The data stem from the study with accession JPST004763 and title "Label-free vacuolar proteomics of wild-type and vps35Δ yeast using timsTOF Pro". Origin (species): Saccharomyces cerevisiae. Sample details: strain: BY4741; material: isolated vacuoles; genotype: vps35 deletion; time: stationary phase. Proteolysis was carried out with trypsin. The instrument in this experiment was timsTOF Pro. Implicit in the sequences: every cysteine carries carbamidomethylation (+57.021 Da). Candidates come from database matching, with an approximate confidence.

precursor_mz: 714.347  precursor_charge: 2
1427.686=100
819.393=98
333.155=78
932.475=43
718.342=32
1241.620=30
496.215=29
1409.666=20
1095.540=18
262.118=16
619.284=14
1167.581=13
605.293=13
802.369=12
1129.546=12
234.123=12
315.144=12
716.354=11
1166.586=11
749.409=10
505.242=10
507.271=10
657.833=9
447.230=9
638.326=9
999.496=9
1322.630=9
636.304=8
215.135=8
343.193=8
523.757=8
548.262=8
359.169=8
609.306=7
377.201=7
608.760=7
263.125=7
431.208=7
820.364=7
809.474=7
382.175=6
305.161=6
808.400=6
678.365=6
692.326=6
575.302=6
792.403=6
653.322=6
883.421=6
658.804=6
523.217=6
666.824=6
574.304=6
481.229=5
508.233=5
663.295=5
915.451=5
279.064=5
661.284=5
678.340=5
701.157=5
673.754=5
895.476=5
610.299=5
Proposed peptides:
- NFAYITVNESNR (prob. 99%)
Mods: none
Chemical formula: C62H94N18O21
Matched intensity: 61%
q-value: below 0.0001
Taxon: Saccharomyces cerevisiae
Precursor neutral mass: 1426.679 Da
Stretches of unproven order: N1-F2, E9-R12
Matched peaks: y4 505.242; y5 619.284; y6 718.342; y7 819.393; y8 932.475; y9 1095.540; y10 1166.586; b2 262.118; b3 333.155; b4 496.215; b5 609.306; y3-NH3 359.169; y7-NH3 802.369; y8-NH3 915.451; b3-H2O 315.144; b7-NH3 792.403; a2 234.123; a3 305.161; parent 1427.686; internal FAY 382.175; y10 M+1 1167.581